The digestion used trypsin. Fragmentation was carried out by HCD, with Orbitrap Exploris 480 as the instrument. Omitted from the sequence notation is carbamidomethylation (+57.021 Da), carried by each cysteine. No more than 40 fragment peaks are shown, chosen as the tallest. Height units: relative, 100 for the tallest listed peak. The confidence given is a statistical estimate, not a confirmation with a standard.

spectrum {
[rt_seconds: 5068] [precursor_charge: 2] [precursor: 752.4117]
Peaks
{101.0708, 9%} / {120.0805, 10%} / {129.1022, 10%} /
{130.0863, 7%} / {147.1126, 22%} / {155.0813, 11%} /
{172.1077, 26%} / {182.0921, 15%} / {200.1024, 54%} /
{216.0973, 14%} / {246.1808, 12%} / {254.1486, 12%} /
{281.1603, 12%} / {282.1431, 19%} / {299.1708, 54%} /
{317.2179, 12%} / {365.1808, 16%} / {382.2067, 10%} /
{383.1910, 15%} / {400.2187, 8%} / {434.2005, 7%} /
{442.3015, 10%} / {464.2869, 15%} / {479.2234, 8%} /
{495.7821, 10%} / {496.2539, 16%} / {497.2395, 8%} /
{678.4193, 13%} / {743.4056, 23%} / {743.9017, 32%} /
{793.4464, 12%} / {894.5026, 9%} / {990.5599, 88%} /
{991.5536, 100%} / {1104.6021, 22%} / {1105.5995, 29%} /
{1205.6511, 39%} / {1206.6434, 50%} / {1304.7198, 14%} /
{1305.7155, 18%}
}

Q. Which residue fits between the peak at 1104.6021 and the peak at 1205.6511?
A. The two peaks differ by 101.0490; this matches threonine (T), residue mass 101.0477.

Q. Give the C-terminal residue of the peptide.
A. K, that is, lysine.

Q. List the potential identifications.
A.
  QAVTNPTNTLFAVK	high, 99%

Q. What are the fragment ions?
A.
  147.1126 y1
  246.1808 y2
  317.2179 y3
  464.2869 y4
  678.4193 y6
  990.5599 y9
  495.7821 y9++
  1104.6021 y10
  1205.6511 y11
  1304.7198 y12
  200.1024 b2
  299.1708 b3
  400.2187 b4
  129.1022 y1-H2O
  130.0863 y1-NH3
  182.0921 b2-H2O
  281.1603 b3-H2O
  282.1431 b3-NH3
  382.2067 b4-H2O
  383.1910 b4-NH3
  496.2539 b5-H2O
  497.2395 b5-NH3
  101.0708 a1
  172.1077 a2
  743.4056 parent-H2O++
  743.9017 parent-NH3++
  216.0973 internal TN
  120.0805 immonium F
  1105.5995 y10 M+1
  1305.7155 y12 M+1